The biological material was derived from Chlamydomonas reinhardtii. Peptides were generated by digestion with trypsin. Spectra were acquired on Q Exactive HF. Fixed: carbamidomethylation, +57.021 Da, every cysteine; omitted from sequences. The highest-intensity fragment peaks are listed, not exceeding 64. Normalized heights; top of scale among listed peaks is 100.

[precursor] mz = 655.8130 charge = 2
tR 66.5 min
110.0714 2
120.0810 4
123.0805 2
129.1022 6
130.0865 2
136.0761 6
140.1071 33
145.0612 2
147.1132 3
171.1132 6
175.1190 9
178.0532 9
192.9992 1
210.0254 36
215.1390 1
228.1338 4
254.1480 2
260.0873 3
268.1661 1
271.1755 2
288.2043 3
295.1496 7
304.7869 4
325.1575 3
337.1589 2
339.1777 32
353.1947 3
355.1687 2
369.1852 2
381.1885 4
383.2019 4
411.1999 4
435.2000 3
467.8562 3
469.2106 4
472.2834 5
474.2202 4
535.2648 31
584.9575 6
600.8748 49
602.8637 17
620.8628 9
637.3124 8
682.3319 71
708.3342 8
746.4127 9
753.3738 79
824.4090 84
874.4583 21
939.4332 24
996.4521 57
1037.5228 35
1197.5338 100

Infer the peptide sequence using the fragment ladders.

Neutral precursor mass: 1309.611 Da, from m/z 655.8130 at charge 2+.

y ladder, starting at 19.018 for water plus a proton, read from the C-terminus:
y1 175.1190: +156.1012 = R
y2 288.2043: +113.0853 = L/I
y4 535.2648: +247.0605 = possibly C(+57.02) + S (order not shown)
y5 682.3319: +147.0671 = F
y6 753.3738: +71.0419 = A
y7 824.4090: +71.0352 = A
y8 939.4332: +115.0242 = D
y9 996.4521: +57.0189 = G
y(n) 1197.5338: +201.0817 = possibly N + S (order not shown)
The gap from the last y ion to the whole peptide (MH+) is 113.08, which corresponds to L/I

b-ion series, N-terminus onward, starting at 1.007 (a proton):
b2 171.1132: +170.1059 = possibly A + V, or G + L/I (order not shown)
b3 228.1338: +57.0206 = G

Between the cleavages of b 171.1132 and y 1197.5338, by the precursor mass: 57.02 = G
Between the cleavages of b 228.1338 and y 996.4521, by the precursor mass: 87.04 = S

From these steps alone: LGGSGDAAF<gap 247.0605>LR. Any L could be I.

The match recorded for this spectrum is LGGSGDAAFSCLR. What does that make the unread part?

247.0605 Da is SC[Carbamidomethyl], whose residues add up to 247.063.
Peptide mass: 1309.608 Da (calculated).

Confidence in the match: 99%
Annotation: 120.0810: imm. F; 145.0612: internal-GS; 171.1132: b2; 175.1190: y1; 228.1338: b3; 260.0873: internal-SGD; 271.1755: y2-NH3; 288.2043: y2; 469.2106: b6-H2O; 535.2648: y4; 682.3319: y5; 753.3738: y6; 824.4090: y7; 939.4332: y8; 996.4521: y9; 1197.5338: y12